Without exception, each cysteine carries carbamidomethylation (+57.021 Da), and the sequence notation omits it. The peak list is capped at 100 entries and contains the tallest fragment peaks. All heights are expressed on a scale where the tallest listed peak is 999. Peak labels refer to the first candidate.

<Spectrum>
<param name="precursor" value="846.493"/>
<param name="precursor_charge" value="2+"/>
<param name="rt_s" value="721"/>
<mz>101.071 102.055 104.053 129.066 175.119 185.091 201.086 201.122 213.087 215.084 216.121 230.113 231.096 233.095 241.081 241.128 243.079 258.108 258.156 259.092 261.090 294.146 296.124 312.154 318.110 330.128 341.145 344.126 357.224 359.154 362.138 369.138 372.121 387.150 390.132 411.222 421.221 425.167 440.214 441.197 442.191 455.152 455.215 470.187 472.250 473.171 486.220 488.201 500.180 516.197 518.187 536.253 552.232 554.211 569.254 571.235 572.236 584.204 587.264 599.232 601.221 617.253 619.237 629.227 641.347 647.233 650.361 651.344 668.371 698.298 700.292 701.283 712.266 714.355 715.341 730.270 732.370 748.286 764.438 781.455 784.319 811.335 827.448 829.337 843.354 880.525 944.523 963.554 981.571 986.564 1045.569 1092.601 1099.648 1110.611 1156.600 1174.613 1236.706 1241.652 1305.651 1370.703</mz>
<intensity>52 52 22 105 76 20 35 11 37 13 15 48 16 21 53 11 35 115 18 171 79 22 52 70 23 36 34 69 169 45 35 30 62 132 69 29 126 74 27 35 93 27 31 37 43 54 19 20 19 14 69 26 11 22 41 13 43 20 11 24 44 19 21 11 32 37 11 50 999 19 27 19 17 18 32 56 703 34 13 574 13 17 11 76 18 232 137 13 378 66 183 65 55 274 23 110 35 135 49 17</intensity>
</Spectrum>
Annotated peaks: 175.119 y1 +R, 986.564 y9, 1099.648 y10 +L, 1236.706 y11 +H, 230.113 b2 +TQ, 213.087 b2-NH3, 101.071 Imm-Q, 102.055 Imm-E
Sequence: TQLLHLGLTQGLIER
Confidence: 90%
Alternatives: none
Modifications: none; Chemical formula: C75H130N22O22; Calculated monoisotopic mass: 1690.9730 Da; Bonds covered: 5 of 14; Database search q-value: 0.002; Precursor neutral mass: 1690.971 Da

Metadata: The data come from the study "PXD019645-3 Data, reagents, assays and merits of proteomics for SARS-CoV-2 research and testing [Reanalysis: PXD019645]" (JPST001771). Recorded for this sample: material: cells. Cleavage enzyme: trypsin. MS used: Orbitrap Fusion Lumos.